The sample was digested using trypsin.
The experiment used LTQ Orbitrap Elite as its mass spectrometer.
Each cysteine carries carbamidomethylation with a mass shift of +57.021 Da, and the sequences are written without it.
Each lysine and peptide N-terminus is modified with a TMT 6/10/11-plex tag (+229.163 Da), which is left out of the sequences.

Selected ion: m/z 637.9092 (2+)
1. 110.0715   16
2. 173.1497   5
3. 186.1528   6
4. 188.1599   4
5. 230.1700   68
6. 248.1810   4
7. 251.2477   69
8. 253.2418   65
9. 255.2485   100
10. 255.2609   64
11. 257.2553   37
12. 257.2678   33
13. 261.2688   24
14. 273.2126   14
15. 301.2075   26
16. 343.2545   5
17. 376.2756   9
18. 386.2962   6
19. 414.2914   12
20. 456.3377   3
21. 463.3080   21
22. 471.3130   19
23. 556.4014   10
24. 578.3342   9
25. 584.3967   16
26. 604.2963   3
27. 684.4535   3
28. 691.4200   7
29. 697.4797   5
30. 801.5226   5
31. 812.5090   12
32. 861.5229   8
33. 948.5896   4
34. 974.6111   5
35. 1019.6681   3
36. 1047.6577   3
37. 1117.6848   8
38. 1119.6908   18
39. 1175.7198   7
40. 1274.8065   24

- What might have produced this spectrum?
  ALGLIDSK 99%

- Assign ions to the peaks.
  376.2756: y1+, 463.3080: y2+, 578.3342: y3+, 691.4200: y4+, 861.5229: y6+, 974.6111: y7+, 301.2075: b1+, 414.2914: b2+, 471.3130: b3+, 584.3967: b4+, 697.4797: b5+, 812.5090: b6+, 273.2126: a1+, 386.2962: a2+, 556.4014: a4+, 1274.8065: parent+, 230.1700: tag ion
Another precursor seems to contribute: KVDFVAGLHTICGAGDAK, 4+, precursor 637.37. Ions: 801.5226: b3+, 948.5896: b4+, 1047.6577: b5+, 1175.7198: b7+